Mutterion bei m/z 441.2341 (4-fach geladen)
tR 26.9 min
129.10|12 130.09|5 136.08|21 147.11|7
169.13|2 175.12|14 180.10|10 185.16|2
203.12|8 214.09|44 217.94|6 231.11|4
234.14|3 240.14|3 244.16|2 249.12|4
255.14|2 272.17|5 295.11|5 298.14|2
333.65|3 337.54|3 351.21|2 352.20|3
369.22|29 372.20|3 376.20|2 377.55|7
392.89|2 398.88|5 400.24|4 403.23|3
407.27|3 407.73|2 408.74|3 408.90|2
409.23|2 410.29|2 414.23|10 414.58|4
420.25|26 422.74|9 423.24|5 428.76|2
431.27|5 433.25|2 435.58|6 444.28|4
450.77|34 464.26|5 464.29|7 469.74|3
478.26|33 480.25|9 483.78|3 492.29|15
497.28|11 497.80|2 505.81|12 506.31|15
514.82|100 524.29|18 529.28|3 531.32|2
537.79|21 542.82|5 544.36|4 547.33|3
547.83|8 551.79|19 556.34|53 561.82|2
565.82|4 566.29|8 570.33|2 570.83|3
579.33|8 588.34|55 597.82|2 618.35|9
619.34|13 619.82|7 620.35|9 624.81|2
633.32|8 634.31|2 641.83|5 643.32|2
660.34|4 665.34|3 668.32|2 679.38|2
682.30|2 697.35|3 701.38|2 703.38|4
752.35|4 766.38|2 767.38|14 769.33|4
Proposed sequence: RSTRPTQQFYQPPR
Assignment confidence: firm, 99%
Mods: none
Molecular formula: C77H120N26O22
Calculated mass: 1760.9070 Da
Precursor error: +0.1 ppm
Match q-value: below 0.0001
Protein's organism: Mus musculus
Measured neutral mass: 1760.907 Da
Ion assignments: 478.26 = b8 2+, 369.22 = y3, 136.08 = imm Y, 551.79 = b9 2+, 175.12 = y1, 497.28 = y4, 480.25 = y4-NH3, 633.32 = b10 2+, 272.17 = y2, 660.34 = y5, 352.20 = y3-NH3, 469.74 = b8-NH3 2+, 697.35 = b11 2+, 255.14 = y2-NH3, 643.32 = y5-NH3, 624.81 = b10-NH3 2+

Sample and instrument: Sample source (organism): Mus musculus. Sample conditions: strain: NRAS-mutated mouse melanoma cells; material: cultured melanoma cells; medium: HAM F-12 with 10% fetal bovine serum; extract: anti-ARAF immunoprecipitation, on-bead tryptic digest. Proteolysis: trypsin. Run on Q Exactive HF-X, fragmented with HCD.